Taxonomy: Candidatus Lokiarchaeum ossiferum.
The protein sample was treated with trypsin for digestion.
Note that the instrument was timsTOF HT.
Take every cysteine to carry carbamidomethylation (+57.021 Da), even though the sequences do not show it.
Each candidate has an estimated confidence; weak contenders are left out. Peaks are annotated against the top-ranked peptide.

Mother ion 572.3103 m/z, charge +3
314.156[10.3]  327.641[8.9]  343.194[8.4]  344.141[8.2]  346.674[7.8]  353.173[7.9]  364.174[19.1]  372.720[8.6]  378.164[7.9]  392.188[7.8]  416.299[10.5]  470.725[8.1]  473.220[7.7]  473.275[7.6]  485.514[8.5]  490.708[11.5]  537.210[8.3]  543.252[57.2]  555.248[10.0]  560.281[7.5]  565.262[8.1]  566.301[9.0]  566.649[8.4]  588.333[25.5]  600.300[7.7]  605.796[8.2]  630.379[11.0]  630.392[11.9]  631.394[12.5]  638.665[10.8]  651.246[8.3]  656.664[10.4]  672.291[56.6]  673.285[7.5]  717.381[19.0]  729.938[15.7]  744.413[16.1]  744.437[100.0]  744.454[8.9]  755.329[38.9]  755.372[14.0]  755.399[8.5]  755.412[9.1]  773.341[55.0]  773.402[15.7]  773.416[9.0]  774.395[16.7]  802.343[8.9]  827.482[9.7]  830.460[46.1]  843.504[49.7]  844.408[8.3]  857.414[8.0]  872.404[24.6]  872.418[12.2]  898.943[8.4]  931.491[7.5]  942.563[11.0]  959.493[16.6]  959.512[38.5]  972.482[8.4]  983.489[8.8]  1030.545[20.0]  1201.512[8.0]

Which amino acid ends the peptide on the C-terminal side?
Arginine, written R.

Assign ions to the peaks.
416.299 (y3 +IKR), 630.392 (y5 +DV), 744.437 (y6 +N), 372.720 (y6^2), 843.504 (y7 +V), 942.563 (y8 +V), 543.252 (b5), 672.291 (b6 +E), 773.341 (b7 +T), 872.404 (b8 +V), 327.641 (b6-H2O^2), 755.329 (b7-H2O), 378.164 (b7-H2O^2), 566.301 (precursor-H2O^3)

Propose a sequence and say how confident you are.
RADEAETVVNDVIKR, probability 99%
Apparently also in the isolation window: LAELEEALQK, 2+, precursor 572.32. Ions: 588.333 (y5), 717.381 (y6), 830.460 (y7), 1030.545 (y9)